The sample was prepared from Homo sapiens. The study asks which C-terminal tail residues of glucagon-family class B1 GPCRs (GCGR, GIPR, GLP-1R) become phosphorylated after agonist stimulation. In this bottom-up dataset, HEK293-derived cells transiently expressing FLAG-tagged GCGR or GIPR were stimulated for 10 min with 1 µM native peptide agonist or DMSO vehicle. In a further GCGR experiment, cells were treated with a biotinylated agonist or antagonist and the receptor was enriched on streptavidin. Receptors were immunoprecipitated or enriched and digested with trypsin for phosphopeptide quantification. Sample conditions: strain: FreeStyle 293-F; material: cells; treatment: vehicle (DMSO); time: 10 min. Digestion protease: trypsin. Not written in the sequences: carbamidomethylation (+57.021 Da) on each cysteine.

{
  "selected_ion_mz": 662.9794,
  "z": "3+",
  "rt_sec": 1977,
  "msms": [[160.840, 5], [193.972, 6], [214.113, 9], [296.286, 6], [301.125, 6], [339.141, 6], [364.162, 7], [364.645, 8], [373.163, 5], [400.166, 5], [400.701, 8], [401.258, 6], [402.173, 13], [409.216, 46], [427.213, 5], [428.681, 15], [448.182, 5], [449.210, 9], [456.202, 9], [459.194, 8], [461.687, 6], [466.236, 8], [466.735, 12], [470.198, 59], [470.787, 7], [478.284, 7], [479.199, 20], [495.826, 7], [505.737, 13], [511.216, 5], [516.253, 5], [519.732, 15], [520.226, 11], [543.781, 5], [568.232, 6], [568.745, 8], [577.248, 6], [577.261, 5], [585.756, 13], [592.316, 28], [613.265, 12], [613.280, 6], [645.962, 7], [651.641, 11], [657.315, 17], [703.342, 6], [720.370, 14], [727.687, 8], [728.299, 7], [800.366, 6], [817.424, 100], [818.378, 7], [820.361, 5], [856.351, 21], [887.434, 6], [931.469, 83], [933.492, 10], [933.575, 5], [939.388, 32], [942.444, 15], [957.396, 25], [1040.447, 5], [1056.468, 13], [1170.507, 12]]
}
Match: HYTGPGDQTVNPQNGFVR (99%)
Elemental formula: C86H127N27O28
Calculated monoisotopic mass: 1985.9344 Da
Precursor mass error: -9.1 ppm
Share of listed intensity explained: 68%
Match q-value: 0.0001
Protein match: Probable ATP-dependent RNA helicase DDX20 (DDX20, Q9UHI6)
Order taken from the database: H1-Y2, P5-G6, N14-R18
Fragment assignments: [(817.42, "y7"), (931.47, "y8"), (470.20, "b9-H2O²⁺"), (409.22, "y7²⁺"), (939.39, "b9-H2O"), (592.32, "y5"), (957.40, "b9"), (856.35, "b8"), (479.20, "b9²⁺"), (519.73, "b10-H2O²⁺"), (428.68, "b8²⁺"), (720.37, "y6"), (585.76, "b11²⁺"), (402.17, "b3"), (1056.47, "b10"), (1170.51, "b11"), (613.27, "b6"), (520.23, "b10-NH3²⁺"), (400.70, "y7-NH3²⁺"), (364.65, "b7²⁺"), (466.24, "y8²⁺"), (459.19, "b4"), (728.30, "b7"), (703.34, "y6-NH3"), (301.13, "b2"), (577.25, "b11-NH3²⁺")]